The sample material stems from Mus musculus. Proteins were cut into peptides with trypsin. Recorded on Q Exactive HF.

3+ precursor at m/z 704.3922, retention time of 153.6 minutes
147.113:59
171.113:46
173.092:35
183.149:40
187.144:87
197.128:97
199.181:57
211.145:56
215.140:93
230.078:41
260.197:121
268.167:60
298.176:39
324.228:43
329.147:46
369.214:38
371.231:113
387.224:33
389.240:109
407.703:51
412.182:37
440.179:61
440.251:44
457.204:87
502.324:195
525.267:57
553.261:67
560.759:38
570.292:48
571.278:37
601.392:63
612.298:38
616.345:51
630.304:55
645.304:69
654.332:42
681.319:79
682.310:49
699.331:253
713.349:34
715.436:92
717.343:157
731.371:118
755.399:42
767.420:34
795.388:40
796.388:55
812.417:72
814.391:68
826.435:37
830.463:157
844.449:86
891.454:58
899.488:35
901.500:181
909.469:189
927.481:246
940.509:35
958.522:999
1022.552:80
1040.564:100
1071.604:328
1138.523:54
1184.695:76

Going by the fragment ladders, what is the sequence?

Neutral mass 2110.155 Da (precursor m/z 704.3922, 3+).

The y series goes from the C-terminus, and its starting value is water plus a proton (19.018):
y1 147.113: +128.095 = K
y2 260.197: +113.084 = L/I
y3 389.240: +129.043 = E
y4 502.324: +113.084 = L/I
y5 601.392: +99.068 = V
y6 715.436: +114.044 = N
y7 830.463: +115.027 = D
y8 901.500: +71.037 = A
y9 958.522: +57.022 = G
y10 1071.604: +113.082 = L/I
y11 1184.695: +113.091 = L/I
The last y ion falls 926.47 short of MH+, which corresponds to residues left unassigned

b series | from N-terminus | start H+ (1.007):
b2 215.140: +214.133 = a gap that could be L/I + T
b4 387.224: +172.084 = a gap that could be A + T
b? 630.304: +243.080 = a gap that could be D + Q, or E + N
b? 717.343: +87.039 = S
b? 814.391: +97.048 = P
b? 927.481: +113.090 = L/I
b? 1040.564: +113.083 = L/I

These singly charged ions give only part of the sequence: <214.133><172.084><243.080>SPLLLGADNVLELK. Mass does not tell L from I, so L stands for either.

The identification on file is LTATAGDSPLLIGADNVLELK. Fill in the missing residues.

The gap of 214.133 is LT, calculated 214.132.
The gap of 172.084 is AT, calculated 172.085.
The gap of 243.080 is AGD, calculated 243.086.
The whole peptide comes to 2110.152 Da, against 2110.155 measured.

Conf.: 0.99
Annotation:
ion	m/z
y1	147.113
y2	260.197
y3	389.240
y4	502.324
y5	601.392
y6	715.436
y7	830.463
y8	901.500
y9	958.522
y10	1071.604
y11	1184.695
b2	215.140
b4	387.224
b7	630.304
b8	717.343
b9	814.391
b10	927.481
b11	1040.564
y3-18	371.231
y9-18	940.509
b2-18	197.128
b3-18	268.167
b4-18	369.214
b5-18	440.251
b7-18	612.298
b8-18	699.331
b9-18	796.388
b10-18	909.469
b11-18	1022.552
a2	187.144
a10	899.488
int IG	171.113
int TA	173.092
int PL-28	183.149
int PL	211.145
int DN	230.078
int SPL	298.176
int PLL	324.228
int DNV	329.147
Likely co-fragmented peptide: VPWDFPPDTTLLDLQNNK (3+), giving y5 616.345, b5 645.304, y6 731.371, y7 844.449